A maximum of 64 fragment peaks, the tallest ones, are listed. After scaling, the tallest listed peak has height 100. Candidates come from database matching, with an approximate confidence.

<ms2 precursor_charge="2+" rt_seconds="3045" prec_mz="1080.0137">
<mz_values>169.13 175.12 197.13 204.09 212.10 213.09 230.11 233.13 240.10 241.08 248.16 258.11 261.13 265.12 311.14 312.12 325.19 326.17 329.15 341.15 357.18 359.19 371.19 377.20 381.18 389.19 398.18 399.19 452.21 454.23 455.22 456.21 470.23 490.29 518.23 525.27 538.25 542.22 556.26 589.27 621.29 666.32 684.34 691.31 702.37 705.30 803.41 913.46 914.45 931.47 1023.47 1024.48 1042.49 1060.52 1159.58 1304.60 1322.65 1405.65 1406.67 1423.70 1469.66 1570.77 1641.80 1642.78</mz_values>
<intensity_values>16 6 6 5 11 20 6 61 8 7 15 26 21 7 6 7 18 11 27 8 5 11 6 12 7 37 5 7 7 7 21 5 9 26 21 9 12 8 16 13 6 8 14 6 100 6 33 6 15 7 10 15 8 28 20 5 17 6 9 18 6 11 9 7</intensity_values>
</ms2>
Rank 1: M[+15.9949]IQEAFTYVEQTPDLETK
Estimated confidence: 0.99
Modifications: oxidation on M1
Monoisotopic mass: 2158.0140 Da
Matched intensity: 77%
Backbone bonds with an ion: 14 of 17
Precursor neutral mass: 2158.013 Da
Fragment ions: 197.13: b2-CH4SO; 212.10: internal-QT-H2O; 213.09: internal-PD; 230.11: internal-QT; 233.13: a2; 240.10: internal-QE-H2O; 248.16: y2; 258.11: internal-QE; 261.13: b2; 265.12: internal-TY; 311.14: internal-QEA-H2O; 325.19: b3-CH4SO; 326.17: internal-PDL; 329.15: internal-QEA; 357.18: internal-VEQ; 359.19: y3-H2O; 377.20: y3; 389.19: b3; 454.23: b4-CH4SO; 455.22: internal-PDLE; 456.21: internal-EQTP; 490.29: y4; 518.23: b4; 525.27: b5-CH4SO; 556.26: internal-PDLET; 589.27: b5; 702.37: y6; 803.41: y7; 913.46: y8-H2O; 914.45: y8-NH3; 931.47: y8; 1060.52: y9; 1159.58: y10; 1322.65: y11; 1406.67: y12-NH3; 1423.70: y12; 1570.77: y13; 1641.80: y14

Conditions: Enzyme: trypsin. The peptides were measured on Orbitrap Fusion Lumos.